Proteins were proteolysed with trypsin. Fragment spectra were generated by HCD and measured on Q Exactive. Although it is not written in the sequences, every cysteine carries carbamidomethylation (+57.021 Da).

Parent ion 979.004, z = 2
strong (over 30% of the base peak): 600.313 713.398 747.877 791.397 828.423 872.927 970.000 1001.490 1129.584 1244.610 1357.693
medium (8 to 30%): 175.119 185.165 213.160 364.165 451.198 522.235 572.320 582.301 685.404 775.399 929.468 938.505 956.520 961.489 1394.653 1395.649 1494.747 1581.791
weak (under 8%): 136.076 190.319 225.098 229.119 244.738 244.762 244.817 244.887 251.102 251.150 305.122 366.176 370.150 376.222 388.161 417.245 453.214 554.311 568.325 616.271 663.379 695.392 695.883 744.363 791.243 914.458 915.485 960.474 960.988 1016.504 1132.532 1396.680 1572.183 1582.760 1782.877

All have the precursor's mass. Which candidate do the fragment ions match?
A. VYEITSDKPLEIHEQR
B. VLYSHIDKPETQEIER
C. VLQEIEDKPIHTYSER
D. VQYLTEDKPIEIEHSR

Best fit: B
Series b and y, matched ions: 3 for A, 20 for B, 5 for C and 3 for D.

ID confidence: 0.99
Assignments:
175.119 y1
417.245 y3
775.399 y6
1001.490 y8
1129.584 y9
1244.610 y10
1357.693 y11
1494.747 y12
747.877 y12^2
1581.791 y13
791.397 y13^2
872.927 y14^2
929.468 y15^2
213.160 b2
376.222 b3
600.313 b5
713.398 b6
828.423 b7
956.520 b8
1782.877 b15
582.301 b5-18
695.392 b6-18
938.505 b8-18
185.165 a2
572.320 a5
685.404 a6
970.000 precursor-18^2
225.098 int. SH
229.119 int. ID
251.102 int. YS
251.150 int. HI
366.176 int. HID
370.150 int. YSH-18
388.161 int. YSH
136.076 Y immonium